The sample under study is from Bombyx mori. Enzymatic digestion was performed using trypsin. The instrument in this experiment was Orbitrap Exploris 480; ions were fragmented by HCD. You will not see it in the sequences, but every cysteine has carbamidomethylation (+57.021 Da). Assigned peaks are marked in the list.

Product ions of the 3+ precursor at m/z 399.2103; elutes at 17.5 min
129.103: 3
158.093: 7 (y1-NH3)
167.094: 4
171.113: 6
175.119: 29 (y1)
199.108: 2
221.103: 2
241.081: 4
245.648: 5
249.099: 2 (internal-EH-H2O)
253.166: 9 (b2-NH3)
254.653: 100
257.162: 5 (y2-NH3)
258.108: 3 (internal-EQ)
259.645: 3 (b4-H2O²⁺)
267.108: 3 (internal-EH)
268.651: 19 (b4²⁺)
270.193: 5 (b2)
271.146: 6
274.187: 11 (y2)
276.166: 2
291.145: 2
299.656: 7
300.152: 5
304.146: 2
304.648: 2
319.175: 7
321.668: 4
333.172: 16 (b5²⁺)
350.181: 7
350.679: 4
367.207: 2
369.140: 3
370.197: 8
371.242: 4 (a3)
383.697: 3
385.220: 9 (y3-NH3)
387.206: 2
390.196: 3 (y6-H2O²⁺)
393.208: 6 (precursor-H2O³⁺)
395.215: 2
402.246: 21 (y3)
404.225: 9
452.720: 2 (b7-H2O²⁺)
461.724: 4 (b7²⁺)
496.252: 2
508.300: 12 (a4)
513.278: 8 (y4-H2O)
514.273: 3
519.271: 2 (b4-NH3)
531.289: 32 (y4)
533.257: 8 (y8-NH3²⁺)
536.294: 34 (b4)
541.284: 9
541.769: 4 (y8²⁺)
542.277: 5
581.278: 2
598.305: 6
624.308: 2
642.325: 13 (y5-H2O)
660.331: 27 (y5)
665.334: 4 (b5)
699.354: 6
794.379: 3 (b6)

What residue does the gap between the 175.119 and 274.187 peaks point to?
The spacing comes out at 99.068. That corresponds to valine (V), residue mass 99.068.

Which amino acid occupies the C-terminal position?
That is arginine (R).

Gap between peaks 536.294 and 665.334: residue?
Spacing 129.040 -> glutamate (E), residue mass 129.043.

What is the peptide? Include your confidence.
LREHEEQVR, probability 99%